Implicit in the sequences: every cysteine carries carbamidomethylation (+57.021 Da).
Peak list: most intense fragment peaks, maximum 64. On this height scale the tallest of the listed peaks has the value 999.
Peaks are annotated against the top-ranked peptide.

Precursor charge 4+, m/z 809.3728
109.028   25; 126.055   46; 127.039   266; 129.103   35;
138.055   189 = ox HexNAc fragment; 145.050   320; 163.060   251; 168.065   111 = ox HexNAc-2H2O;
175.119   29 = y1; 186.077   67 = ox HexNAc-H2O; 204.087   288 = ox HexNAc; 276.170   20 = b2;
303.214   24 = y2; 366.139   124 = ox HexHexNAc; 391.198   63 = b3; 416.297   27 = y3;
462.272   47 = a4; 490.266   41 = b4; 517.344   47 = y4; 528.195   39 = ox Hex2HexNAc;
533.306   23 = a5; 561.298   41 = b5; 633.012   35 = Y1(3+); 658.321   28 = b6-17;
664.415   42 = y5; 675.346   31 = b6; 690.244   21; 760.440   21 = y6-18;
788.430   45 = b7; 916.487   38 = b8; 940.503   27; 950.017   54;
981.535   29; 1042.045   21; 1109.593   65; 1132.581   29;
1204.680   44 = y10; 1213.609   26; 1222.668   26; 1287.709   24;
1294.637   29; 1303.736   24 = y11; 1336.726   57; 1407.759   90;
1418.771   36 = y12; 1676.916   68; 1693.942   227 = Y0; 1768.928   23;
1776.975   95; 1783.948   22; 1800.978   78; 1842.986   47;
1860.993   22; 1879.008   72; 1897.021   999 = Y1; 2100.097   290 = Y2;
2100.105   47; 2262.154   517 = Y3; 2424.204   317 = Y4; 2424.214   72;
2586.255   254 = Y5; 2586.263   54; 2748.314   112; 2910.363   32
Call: KFDVANIQN[Glycan:HexNAc2Hex7]FTLKR
Reliability: fairly confident
Modified residues: an N-glycan of composition HexNAc2Hex7 on N9
Theoretical neutral mass: 3233.4597 Da
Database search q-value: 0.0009
Order not fixed by the main ion series: K1-F2

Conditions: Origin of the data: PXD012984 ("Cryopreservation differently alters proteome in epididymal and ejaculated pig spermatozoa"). The sample analysed here came from Sus scrofa domesticus. Conditions of this sample: material: spermatozoa. Enzyme used for proteolysis: trypsin. The data come from TripleTOF 5600.